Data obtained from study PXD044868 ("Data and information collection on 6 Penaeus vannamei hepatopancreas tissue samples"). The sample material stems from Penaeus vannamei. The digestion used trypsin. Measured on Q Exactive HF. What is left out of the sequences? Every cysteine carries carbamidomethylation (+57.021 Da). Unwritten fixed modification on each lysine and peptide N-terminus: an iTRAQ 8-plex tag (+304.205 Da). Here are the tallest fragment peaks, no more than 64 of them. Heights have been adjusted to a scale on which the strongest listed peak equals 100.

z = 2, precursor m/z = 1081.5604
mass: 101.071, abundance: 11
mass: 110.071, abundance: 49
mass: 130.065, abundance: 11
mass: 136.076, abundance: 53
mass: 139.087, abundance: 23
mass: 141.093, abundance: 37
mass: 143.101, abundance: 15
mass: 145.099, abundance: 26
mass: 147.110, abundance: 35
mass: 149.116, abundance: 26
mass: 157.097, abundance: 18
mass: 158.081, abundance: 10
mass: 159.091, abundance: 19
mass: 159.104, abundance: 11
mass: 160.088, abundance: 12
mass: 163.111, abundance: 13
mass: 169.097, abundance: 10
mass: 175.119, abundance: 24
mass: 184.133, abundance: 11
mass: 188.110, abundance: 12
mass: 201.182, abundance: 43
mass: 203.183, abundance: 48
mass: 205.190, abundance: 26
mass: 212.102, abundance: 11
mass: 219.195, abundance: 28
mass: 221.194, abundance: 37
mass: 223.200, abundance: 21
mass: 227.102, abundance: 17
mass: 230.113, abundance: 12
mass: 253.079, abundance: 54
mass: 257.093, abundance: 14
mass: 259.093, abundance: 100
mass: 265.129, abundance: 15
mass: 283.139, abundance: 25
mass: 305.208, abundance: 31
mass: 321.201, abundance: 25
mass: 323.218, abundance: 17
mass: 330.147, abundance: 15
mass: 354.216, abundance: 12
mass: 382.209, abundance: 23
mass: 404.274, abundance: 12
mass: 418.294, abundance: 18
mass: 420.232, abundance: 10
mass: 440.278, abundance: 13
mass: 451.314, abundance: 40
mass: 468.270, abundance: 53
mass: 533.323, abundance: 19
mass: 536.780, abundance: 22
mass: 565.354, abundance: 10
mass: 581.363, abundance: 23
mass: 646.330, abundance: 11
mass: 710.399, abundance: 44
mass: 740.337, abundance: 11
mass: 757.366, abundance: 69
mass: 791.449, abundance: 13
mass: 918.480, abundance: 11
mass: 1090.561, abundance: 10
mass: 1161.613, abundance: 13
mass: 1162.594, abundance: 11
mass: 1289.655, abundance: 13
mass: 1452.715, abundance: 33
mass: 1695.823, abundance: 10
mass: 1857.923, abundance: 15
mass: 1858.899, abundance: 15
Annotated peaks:
136.076 → imm Y
175.119 → y1
440.278 → a1
468.270 → b1
581.363 → b2
710.399 → b3
740.337 → y6-17
757.366 → y6
918.480 → b5-18
1452.715 → y12
Top hit: YLEPENILEPPEVCR
How sure: 0.60
Alternative assignments: none close
Neutral mass: 2161.106 Da